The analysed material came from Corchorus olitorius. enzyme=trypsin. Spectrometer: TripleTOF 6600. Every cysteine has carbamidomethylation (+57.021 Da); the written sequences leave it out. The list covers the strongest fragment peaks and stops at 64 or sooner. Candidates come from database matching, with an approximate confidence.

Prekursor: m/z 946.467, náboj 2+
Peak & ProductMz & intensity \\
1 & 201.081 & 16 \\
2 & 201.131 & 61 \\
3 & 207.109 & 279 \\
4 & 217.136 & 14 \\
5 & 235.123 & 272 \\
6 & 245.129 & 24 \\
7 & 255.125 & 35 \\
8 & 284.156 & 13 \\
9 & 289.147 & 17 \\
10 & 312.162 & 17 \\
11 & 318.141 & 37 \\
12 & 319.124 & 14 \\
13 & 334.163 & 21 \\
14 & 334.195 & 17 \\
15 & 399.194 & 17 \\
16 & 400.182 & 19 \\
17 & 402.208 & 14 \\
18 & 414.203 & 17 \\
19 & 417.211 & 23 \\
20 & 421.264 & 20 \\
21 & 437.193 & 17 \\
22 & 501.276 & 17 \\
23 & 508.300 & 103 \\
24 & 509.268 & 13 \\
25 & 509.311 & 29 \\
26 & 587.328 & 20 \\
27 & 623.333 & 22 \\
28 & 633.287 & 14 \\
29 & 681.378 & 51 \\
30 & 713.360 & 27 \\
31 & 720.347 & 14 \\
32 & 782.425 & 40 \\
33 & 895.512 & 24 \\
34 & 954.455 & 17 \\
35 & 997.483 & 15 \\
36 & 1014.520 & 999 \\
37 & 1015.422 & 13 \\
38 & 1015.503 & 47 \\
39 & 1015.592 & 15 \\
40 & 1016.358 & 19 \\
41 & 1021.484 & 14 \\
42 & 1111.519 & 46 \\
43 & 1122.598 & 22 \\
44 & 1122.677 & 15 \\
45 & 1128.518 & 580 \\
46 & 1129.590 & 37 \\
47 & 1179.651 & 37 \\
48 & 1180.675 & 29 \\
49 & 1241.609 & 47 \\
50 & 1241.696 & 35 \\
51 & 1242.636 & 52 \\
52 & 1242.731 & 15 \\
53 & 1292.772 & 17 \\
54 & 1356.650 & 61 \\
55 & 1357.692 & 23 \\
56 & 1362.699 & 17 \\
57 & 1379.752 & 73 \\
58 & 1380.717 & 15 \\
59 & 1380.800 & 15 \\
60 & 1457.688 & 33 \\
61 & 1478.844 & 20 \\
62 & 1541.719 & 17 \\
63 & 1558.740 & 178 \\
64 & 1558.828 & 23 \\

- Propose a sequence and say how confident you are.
    SFVTTDINPFFDSFVR, probability 99%

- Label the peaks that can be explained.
  1014.52,y8
1128.52,y9
207.11,a2
1558.74,y13
508.30,y4
1356.65,y11
1241.61,y10
1111.52,y9-NH3
1457.69,y12
509.31,y4 iso1
245.13,internal PF
417.21,b4-H2O
623.33,y5
334.16,b3
421.26,y3
1541.72,y13-NH3
997.48,y8-NH3
217.14,internal PF-CO
720.35,y12-H2O++
633.29,b6-H2O

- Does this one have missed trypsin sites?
  Zero.

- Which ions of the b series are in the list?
  b3.